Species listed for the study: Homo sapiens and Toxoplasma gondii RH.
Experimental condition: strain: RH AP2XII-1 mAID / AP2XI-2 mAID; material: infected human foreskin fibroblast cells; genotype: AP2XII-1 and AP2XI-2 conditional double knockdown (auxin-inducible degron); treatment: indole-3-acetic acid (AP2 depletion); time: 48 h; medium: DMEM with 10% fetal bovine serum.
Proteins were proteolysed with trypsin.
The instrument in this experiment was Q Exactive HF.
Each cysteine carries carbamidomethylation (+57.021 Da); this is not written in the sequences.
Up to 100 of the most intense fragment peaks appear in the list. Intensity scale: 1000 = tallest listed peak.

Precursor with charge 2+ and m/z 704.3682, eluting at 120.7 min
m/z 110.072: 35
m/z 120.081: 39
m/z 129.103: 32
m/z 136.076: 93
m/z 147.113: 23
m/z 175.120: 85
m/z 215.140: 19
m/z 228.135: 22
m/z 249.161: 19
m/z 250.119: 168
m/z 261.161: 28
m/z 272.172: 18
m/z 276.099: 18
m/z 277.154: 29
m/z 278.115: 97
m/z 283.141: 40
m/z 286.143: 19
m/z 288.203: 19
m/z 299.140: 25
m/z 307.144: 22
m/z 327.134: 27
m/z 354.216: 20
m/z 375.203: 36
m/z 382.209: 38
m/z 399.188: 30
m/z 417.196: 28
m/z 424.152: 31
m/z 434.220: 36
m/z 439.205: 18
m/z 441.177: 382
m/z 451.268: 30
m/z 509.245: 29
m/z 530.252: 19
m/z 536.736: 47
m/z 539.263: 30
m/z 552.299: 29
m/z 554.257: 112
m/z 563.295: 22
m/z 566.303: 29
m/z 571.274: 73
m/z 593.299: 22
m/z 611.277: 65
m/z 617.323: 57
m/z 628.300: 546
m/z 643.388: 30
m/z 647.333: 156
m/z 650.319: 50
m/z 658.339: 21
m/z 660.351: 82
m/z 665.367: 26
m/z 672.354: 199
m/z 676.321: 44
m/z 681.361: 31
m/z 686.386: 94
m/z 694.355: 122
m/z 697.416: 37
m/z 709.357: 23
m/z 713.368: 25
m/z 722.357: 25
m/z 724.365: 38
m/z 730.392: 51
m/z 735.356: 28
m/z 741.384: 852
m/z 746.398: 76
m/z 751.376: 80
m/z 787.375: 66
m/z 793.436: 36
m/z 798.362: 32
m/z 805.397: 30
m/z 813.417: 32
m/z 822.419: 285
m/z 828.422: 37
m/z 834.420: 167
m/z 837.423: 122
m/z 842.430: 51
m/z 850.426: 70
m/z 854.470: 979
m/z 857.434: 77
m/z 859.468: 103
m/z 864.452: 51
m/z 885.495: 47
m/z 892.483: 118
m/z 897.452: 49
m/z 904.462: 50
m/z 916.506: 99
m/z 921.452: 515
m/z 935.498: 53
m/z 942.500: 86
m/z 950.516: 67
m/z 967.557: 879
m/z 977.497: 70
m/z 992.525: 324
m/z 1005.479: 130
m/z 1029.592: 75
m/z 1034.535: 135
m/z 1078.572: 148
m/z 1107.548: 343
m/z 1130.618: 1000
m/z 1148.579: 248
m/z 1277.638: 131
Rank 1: NYYLILGHMQR (confidence 0.99)
Mods: none
Elemental formula: C64H98N18O16S
Precursor mass error: +6.4 ppm
Bonds covered: 8 of 10
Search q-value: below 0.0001
From protein: DnaJ domain-containing protein (BN1205_073760, B9PKL4)
Residues: 320-330
Taxon: Toxoplasma gondii
Observed mass: 1406.722 Da
Order not shown by the fragments: N1-Y2, M9-Q10
What each peak is: imm H at 110.072 | imm Y at 136.076 | y1 at 175.120 | internal YL-CO at 249.161 | a2 at 250.119 | internal YL at 277.154 | b2 at 278.115 | internal YY-CO at 299.140 | internal YY at 327.134 | y3-NH3 at 417.196 | b3-NH3 at 424.152 | y3 at 434.220 | b3 at 441.177 | b4 at 554.257 | y4 at 571.274 | y5-NH3 at 611.277 | y5 at 628.300 | b5-NH3 at 650.319 | y6-NH3 at 724.365 | y6 at 741.384 | y7 at 854.470 | y8 at 967.557 | y9 at 1130.618